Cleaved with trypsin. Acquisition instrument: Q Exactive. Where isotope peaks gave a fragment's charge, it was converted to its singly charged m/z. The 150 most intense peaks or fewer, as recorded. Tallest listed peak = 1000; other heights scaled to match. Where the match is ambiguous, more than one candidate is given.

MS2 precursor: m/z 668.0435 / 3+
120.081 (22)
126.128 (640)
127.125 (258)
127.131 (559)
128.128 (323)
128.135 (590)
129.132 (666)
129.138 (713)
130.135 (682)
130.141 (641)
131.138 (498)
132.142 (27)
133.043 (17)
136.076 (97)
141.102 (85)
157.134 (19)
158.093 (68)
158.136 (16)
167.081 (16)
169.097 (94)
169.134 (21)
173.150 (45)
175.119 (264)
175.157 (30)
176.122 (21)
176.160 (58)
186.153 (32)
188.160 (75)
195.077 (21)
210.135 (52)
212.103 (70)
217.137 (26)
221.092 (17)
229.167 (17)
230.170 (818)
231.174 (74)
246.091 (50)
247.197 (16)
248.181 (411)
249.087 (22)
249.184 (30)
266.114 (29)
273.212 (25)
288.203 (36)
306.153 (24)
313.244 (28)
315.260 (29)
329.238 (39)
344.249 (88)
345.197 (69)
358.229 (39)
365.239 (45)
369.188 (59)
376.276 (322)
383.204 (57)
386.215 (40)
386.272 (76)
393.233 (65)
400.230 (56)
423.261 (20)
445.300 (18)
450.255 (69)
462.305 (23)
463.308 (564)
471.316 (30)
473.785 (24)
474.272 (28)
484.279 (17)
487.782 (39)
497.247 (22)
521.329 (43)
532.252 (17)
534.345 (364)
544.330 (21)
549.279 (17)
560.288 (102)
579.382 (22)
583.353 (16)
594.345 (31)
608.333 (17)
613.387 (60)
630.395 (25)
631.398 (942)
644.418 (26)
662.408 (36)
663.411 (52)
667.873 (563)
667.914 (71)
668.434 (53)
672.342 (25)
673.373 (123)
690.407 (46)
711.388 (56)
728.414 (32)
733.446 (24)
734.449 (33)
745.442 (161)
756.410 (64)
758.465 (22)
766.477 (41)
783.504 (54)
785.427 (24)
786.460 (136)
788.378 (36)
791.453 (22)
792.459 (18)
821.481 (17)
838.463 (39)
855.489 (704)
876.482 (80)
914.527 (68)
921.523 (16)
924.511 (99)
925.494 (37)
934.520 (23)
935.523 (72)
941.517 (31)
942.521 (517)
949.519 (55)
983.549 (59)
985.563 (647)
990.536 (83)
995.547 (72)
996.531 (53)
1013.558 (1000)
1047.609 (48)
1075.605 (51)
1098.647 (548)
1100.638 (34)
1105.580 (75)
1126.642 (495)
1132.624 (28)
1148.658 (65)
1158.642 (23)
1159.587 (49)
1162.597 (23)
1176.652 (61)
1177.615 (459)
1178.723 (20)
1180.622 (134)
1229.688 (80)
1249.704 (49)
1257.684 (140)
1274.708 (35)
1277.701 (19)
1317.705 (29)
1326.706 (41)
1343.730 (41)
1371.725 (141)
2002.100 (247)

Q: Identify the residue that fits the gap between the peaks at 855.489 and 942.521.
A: Observed 87.032, residue mass 87.032, matched to serine (S).

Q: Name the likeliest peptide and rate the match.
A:
  (+229.16)-RPISGDSAIMNPASK(+229.16) (0.99)

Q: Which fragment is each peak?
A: 126.128 [reporter]; 127.125 [reporter]; 127.131 [reporter]; 128.128 [reporter]; 128.135 [reporter]; 129.132 [reporter]; 129.138 [reporter]; 130.135 [reporter]; 130.141 [reporter]; 131.138 [reporter]; 132.142 [reporter isotope]; 141.102 [int. PA-CO]; 169.097 [int. PA]; 212.103 [int. NP]; 230.170 [cleaved tag]; 231.174 [cleaved tag isotope]; 246.091 [int. MN]; 376.276 [y1]; 386.272 [b1]; 445.300 [y2-H2O]; 463.308 [y2]; 534.345 [y3]; 579.382 [b3-NH3]; 613.387 [y4-H2O]; 631.398 [y4]; 728.414 [y5-NH3]; 745.442 [y5]; 838.463 [b6-NH3]; 855.489 [b6]; 876.482 [y6]; 914.527 [a7]; 924.511 [b7-H2O]; 925.494 [b7-NH3]; 942.521 [b7]; 985.563 [a8]; 995.547 [b8-H2O]; 996.531 [b8-NH3]; 1013.558 [b8]; 1098.647 [a9]; 1126.642 [b9]; 1229.688 [a10]; 1257.684 [b10]; 1343.730 [a11]; 1371.725 [b11]

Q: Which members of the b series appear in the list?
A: b1, b6, b7, b8, b9, b10 and b11.

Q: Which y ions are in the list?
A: y1, y2, y3, y4, y5 and y6.

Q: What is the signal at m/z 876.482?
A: It is y6 at m/z 876.482: the last 6 residues (MNPASK), charge 1+.